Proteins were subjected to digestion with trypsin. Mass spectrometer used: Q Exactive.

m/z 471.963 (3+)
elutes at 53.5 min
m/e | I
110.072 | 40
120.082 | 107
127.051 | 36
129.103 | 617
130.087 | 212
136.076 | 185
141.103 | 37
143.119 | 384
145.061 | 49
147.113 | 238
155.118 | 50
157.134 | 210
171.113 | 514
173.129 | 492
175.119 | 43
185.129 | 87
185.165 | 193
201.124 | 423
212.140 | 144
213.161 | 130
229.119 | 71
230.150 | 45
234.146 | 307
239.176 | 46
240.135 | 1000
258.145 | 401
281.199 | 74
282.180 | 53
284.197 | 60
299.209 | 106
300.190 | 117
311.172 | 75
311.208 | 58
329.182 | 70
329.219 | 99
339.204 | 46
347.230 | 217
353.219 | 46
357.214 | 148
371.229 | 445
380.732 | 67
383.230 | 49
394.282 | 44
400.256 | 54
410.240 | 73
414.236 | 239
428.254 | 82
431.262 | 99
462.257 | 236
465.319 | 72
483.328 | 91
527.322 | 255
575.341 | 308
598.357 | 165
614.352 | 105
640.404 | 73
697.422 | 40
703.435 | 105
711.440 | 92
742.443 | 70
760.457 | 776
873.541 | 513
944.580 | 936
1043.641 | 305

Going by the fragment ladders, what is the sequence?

At charge 3+, a precursor m/z of 471.963 gives a neutral mass of 1412.867 Da.

y-ion series, C-terminus onward, starting at 19.018 (water plus a proton):
y1 147.113: +128.095 = K
y2 234.146: +87.033 = S
y3 347.230: +113.084 = L/I
y4 462.257: +115.027 = D
y5 575.341: +113.084 = L/I
y6 703.435: +128.094 = K
y7 760.457: +57.022 = G
y8 873.541: +113.084 = L/I
y9 944.580: +71.039 = A
y10 1043.641: +99.061 = V
Gap between the last y ion and the whole peptide (MH+): 370.23 = an open gap

Reading from the N-terminal end, the b series starts at a proton (1.007):
b2 171.113: +170.106 = a mass that would fit A + V, or G + L/I
b3 258.145: +87.032 = S
b4 371.229: +113.084 = L/I
b? 711.440: +340.211 = an open gap

Together the steps give <gap 170.106>SLVALGKLDLSK, with each open stretch written as its mass. Leu and Ile weigh the same, so both are written L.

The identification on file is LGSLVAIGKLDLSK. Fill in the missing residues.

170.106: LG, 170.106 by calculation
The whole peptide comes to 1412.860 Da, against 1412.867 measured.

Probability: 0.99
Peak identities: {"int(GS-H2O)": 127.05, "y1-H2O": 129.10, "y1-NH3": 130.09, "a2": 143.12, "int(GS)": 145.06, "y1": 147.11, "int(AI-CO)": 157.13, "b2": 171.11, "int(SL-CO)": 173.13, "int(AI)": 185.13, "int(LV-CO)": 185.17, "int(SL)": 201.12, "int(LV)": 213.16, "int(LD)": 229.12, "a3": 230.15, "y2": 234.15, "b3-H2O": 240.14, "b3": 258.15, "int(SLV-H2O)": 282.18, "int(LVA)": 284.20, "int(IGK)": 299.21, "int(SLV)": 300.19, "y3-H2O": 329.22, "y3": 347.23, "b4-H2O": 353.22, "int(KLD)": 357.21, "b4": 371.23, "y7^2+": 380.73, "int(GKLD)": 414.24, "y4": 462.26, "y5": 575.34, "y6": 703.44, "b8": 711.44, "y7-H2O": 742.44, "y7": 760.46, "y8": 873.54, "y9": 944.58, "y10": 1043.64}